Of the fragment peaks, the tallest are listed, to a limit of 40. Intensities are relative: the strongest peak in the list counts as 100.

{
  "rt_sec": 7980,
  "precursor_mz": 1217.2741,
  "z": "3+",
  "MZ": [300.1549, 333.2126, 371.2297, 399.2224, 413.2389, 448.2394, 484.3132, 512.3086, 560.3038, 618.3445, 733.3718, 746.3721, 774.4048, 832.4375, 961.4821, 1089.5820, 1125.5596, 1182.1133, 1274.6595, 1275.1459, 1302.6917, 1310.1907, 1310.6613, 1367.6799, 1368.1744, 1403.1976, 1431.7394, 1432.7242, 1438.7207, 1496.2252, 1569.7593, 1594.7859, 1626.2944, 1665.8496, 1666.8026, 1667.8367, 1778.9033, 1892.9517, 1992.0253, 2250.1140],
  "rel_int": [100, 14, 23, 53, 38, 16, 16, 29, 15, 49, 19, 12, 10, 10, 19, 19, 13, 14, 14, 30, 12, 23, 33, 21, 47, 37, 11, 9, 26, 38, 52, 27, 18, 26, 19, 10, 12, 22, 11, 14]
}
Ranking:
#1 VAEVLFDAADANAIEEVNLAYENVKEVDGLDVSK (confident)
Formula: C160H253N39O58
Monoisotopic mass: 3648.8047 Da
Mass error: -1.1 ppm
Explained intensity: 87%
Order not fixed by the main ion series: V1-E3, D10-A11, N12-A13, N23-V24, G29-L30, V32-K34
Assigned peaks: 300.1549: b3 | 333.2126: y3 | 371.2297: a4 | 399.2224: b4 | 413.2389: internal-AEVL | 448.2394: y4 | 484.3132: a5 | 512.3086: b5 | 618.3445: y6 | 733.3718: y7 | 774.4048: b7 | 832.4375: y8 | 961.4821: y9 | 1089.5820: y10 | 1125.5596: y20 2+ | 1182.1133: y21 2+ | 1274.6595: y23 2+ | 1302.6917: y12 | 1367.6799: y25 2+ | 1368.1744: y25 2+ M+1 | 1403.1976: y26 2+ | 1431.7394: y13 | 1438.7207: y27 2+ | 1496.2252: y28 2+ | 1569.7593: y29 2+ | 1594.7859: y14 | 1626.2944: y30 2+ | 1665.8496: y15 | 1666.8026: y31-H2O 2+ | 1778.9033: y16 | 1892.9517: y17 | 1992.0253: y18 | 2250.1140: y20

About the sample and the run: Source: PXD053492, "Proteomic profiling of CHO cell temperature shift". Sample source (organism): Cricetulus griseus. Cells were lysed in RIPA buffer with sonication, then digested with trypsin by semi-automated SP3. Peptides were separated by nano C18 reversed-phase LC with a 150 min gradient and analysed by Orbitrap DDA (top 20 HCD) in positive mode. Sample conditions: strain: CHO-K1 (monoclonal antibody producing); material: cells; medium: SFM-II; treatment: 37 °C (no shift). Digest: trypsin. Spectra from Orbitrap Eclipse, fragmentation method HCD.